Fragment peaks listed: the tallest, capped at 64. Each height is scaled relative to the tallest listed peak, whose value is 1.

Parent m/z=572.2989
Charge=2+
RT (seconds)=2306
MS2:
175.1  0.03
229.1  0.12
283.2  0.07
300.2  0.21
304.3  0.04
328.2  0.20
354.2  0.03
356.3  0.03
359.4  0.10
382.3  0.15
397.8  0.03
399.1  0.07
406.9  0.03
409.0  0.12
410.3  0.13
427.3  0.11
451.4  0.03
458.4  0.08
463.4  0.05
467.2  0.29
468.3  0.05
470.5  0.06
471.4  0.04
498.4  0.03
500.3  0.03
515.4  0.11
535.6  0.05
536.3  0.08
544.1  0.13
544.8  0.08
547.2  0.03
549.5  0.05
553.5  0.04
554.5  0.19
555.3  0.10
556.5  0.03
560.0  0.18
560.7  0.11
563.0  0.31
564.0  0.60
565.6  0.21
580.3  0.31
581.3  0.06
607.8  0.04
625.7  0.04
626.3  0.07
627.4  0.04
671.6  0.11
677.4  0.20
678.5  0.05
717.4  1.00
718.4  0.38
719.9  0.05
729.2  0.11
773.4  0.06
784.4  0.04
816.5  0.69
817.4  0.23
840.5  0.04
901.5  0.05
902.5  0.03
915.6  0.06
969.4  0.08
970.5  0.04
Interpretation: GGNVVHLYER, probability 99%
Modifications: none | Calculated mass: 1142.5833 Da | Share of listed intensity explained: 64% | Bonds covered: 9 of 9 | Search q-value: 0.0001 | Neutral mass: 1142.583 Da | Residues the ladder does not order: none
Fragment assignments: 175.1 is y1 | 467.2 is y3 | 580.3 is y4 | 717.4 is y5 | 359.4 is y5(2+) | 816.5 is y6 | 409.0 is y6(2+) | 915.6 is y7 | 458.4 is y7(2+) | 515.4 is y8(2+) | 544.1 is y9(2+) | 229.1 is b3 | 328.2 is b4 | 427.3 is b5 | 677.4 is b7 | 840.5 is b8 | 969.4 is b9 | 410.3 is b5-17 | 547.2 is b6-17 | 300.2 is a4 | 536.3 is a6 | 563.0 is p-18(2+) | 468.3 is y3+i | 581.3 is y4+i | 678.5 is b7+i | 718.4 is y5+i | 817.4 is y6+i | 970.5 is b9+i

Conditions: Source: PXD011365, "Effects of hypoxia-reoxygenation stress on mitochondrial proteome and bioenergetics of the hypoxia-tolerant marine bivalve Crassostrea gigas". The sample was taken from Magallana gigas. Sample conditions: material: gill mitochondria; extract: phosphoprotein-enriched mitochondrial proteins. Proteolysis: trypsin. Fragmentation technique: CID. Fragments were measured at unit resolution, so match them within 0.5 m/z.